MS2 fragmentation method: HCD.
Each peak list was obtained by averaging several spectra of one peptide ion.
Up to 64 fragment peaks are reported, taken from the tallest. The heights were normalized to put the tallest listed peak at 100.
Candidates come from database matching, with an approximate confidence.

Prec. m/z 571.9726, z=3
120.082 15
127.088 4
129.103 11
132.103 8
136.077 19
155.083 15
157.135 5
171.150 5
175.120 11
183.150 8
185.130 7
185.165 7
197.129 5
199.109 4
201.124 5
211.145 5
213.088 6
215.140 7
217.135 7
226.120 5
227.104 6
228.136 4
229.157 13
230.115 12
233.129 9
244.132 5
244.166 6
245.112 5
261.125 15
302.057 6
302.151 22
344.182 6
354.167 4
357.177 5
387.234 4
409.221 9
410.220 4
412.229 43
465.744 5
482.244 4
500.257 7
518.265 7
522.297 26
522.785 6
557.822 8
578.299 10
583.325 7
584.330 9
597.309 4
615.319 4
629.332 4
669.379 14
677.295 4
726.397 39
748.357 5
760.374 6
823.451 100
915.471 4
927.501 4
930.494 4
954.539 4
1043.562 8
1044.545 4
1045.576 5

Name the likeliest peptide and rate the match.
IATTMPYIPGFLSFR
Est. probability: 0.99

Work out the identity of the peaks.
175.120 [y1], 409.221 [y3], 669.379 [y5], 726.397 [y6], 823.451 [y7], 412.229 [y7++], 185.130 [b2], 518.265 [b5], 615.319 [b6], 500.257 [b5-H2O], 597.309 [b6-H2O], 760.374 [b7-H2O], 157.135 [a2], 127.088 [int(PG-CO)], 155.083 [int(PG)], 183.150 [int(IP-CO)], 201.124 [int(LS)], 211.145 [int(IP)], 233.129 [int(PY-CO)], 261.125 [int(PY)], 302.151 [int(PGF)], 120.082 [Imm-F], 136.077 [Imm-Y], 410.220 [y3 13C]

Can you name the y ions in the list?
y1, y3, y5, y6 and y7.

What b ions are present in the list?
b2, b5 and b6.

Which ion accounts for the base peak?
The ion at m/z 823.451 is y7, corresponding to the last 7 residues (PGFLSFR), charge 1+.